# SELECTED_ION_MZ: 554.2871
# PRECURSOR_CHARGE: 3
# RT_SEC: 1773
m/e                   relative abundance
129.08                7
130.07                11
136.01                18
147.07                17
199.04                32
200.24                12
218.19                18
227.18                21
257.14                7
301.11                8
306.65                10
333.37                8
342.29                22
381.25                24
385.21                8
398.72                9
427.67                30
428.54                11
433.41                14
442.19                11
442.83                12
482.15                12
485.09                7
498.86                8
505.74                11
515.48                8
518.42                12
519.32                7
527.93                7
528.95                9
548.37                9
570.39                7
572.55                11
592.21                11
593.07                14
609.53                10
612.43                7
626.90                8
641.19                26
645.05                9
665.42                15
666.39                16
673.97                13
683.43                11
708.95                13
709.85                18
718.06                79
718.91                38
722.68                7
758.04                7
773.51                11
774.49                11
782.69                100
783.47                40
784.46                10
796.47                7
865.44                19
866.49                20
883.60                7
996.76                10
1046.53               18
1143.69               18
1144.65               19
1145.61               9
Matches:
#1 PEGGRDAISIFHYAK: 99%
Modified residues: none
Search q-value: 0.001
From protein: Myelin protein P0 (Mpz, P27573)
Location: 70-84
Taxon: Mus musculus
Observed mass: 1659.839 Da
Cleavage: one end was not made by the enzyme
Peak assignments:
- 129.08: y1-H2O
- 130.07: y1-NH3
- 136.01: imm. Y
- 147.07: y1
- 199.04: a2
- 218.19: y2
- 227.18: b2
- 306.65: b6²⁺
- 333.37: y5²⁺ or b7-H2O²⁺
- 342.29: b7²⁺
- 381.25: y3
- 398.72: b8²⁺
- 433.41: y7²⁺ or b9-H2O²⁺
- 442.19: b9²⁺
- 498.86: b10²⁺
- 518.42: y4
- 548.37: precursor-H2O³⁺
- 572.55: b11²⁺
- 612.43: b6
- 641.19: b12²⁺
- 665.42: y5
- 683.43: b7
- 708.95: y13-H2O²⁺
- 718.06: y13²⁺
- 722.68: b13²⁺
- 758.04: b14²⁺
- 782.69: y14²⁺
- 796.47: b8
- 865.44: y7
- 883.60: b9
- 1143.69: b11

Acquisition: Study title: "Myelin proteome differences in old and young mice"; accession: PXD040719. organism=Mus musculus. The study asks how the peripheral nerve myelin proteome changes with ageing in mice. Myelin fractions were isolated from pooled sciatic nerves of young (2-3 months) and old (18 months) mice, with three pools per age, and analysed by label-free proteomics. The digesting enzyme was trypsin. Instrument: Orbitrap Fusion Lumos; fragmentation: HCD. Fragment tolerance: 0.5 m/z.